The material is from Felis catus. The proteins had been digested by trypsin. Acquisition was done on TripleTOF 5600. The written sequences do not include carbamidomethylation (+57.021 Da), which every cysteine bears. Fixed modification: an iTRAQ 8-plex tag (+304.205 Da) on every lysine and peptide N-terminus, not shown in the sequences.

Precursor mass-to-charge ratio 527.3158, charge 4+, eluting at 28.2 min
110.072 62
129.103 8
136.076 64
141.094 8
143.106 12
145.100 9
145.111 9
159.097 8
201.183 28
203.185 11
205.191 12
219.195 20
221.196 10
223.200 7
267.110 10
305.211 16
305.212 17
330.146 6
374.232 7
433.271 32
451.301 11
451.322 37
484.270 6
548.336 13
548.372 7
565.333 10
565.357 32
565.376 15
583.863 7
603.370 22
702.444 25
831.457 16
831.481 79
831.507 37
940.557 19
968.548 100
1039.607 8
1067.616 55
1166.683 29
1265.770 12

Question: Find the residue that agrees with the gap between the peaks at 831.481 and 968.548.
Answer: A difference of 137.067 is observed; it matches histidine (H), residue mass 137.059.

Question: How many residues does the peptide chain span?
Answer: Number of residues: 13.

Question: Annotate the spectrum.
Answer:
451.322: y1
565.357: y2
433.271: b1
603.370: b3
702.444: b4
831.481: b5
968.548: b6
1067.616: b7
1166.683: b8
1265.770: b9
548.336: y2-NH3
940.557: a6
267.110: internal EH
110.072: imm. H
136.076: imm. Y
305.212: cleaved tag

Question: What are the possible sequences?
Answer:
* QIGVEHVVVYINK: 99%

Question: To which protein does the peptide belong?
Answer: Elongation factor Tu (TUFM, A0ABI7Z494), residues 441 to 453.

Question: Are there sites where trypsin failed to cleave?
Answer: It has none.

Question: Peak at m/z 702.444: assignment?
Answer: The annotation at m/z 702.444 is b4, which stands for the first 4 residues (QIGV), charge 1+.

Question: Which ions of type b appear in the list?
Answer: b1, b3, b4, b5, b6, b7, b8 and b9.